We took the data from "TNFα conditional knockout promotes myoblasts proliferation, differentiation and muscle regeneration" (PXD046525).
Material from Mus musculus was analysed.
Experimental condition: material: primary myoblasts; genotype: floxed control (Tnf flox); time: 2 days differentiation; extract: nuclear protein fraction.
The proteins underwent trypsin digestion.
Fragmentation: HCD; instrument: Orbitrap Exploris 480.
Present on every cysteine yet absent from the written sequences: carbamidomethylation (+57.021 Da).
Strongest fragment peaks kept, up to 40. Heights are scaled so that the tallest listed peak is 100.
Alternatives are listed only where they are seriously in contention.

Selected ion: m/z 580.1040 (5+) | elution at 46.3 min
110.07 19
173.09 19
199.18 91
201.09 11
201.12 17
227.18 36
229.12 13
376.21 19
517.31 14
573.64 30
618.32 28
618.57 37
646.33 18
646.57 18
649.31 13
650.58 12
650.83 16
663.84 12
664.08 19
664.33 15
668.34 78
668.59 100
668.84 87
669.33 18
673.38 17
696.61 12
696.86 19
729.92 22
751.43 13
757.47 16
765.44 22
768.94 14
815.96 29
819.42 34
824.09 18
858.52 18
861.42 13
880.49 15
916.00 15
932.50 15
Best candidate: LLAEN[+0.9840]GHQMAAETAIQRPNVPHLQTR (prob. 0.75); something unlisted (prob. 0.25)
Observed mass: 2895.484 Da
What each peak is:
| m/z | ion |
|---|---|
| 110.07 | imm(H) |
| 199.18 | a_2 |
| 227.18 | b_2 |
| 376.21 | y_6(2+) |
| 517.31 | y_4 |
| 673.38 | y_11(2+) |
| 729.92 | y_12(2+) |
| 751.43 | y_6 |
| 765.44 | y_13(2+) |
| 815.96 | y_14(2+) |
| 824.09 | y_22(3+) |
| 880.49 | y_15(2+) |
| 916.00 | y_16(2+) |